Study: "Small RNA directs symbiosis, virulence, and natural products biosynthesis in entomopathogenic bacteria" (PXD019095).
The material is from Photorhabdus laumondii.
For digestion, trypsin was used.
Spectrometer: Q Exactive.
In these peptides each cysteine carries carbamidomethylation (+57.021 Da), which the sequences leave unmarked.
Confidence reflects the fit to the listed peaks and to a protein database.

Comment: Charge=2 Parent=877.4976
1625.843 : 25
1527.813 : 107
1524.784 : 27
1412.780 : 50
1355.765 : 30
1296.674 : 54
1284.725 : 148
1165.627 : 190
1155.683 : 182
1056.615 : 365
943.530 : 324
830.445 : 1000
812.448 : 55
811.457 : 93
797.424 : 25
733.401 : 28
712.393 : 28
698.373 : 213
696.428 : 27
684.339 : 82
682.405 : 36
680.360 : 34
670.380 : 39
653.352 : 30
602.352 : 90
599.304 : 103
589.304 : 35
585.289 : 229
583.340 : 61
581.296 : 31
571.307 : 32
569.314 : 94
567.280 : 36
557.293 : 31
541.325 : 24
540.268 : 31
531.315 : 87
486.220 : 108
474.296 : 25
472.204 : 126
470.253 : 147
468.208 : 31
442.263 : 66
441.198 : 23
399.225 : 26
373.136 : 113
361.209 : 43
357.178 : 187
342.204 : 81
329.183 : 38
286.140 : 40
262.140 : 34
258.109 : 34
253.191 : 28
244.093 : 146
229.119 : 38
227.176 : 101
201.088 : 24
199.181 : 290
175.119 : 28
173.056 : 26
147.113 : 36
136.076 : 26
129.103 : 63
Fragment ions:
  147.113 y1
  262.140 y2
  361.209 y3
  474.296 y4
  531.315 y5
  602.352 y6
  830.445 y8
  943.530 y9
  1056.615 y10
  1155.683 y11
  1284.725 y12
  1355.765 y13
  1412.780 y14
  1527.813 y15
  227.176 b2
  342.204 b3
  399.225 b4
  599.304 b6
  698.373 b7
  811.457 b8
  129.103 y1-H2O
  581.296 b6-H2O
  680.360 b7-H2O
  199.181 a2
  571.307 a6
  670.380 a7
  173.056 N[Deamidated]G internal
  201.088 AE internal
  229.119 IN[Deamidated] internal
  244.093 N[Deamidated]GA internal
  258.109 GAE internal
  286.140 IN[Deamidated]G internal
  357.178 IN[Deamidated]GA internal
  373.136 N[Deamidated]GAE internal
  569.314 PMAGLV internal
  812.448 b8 M+1
Proposed sequence: LIN[Deamidated]GAEVLIPMAGLVDK - 0.90
Molecular formula: C79H136N18O24S | Calculated monoisotopic mass: 1752.9696 Da | Share of listed intensity explained: 73% | Precursor neutral mass: 1752.981 Da | Order not shown by the fragments: P10-M11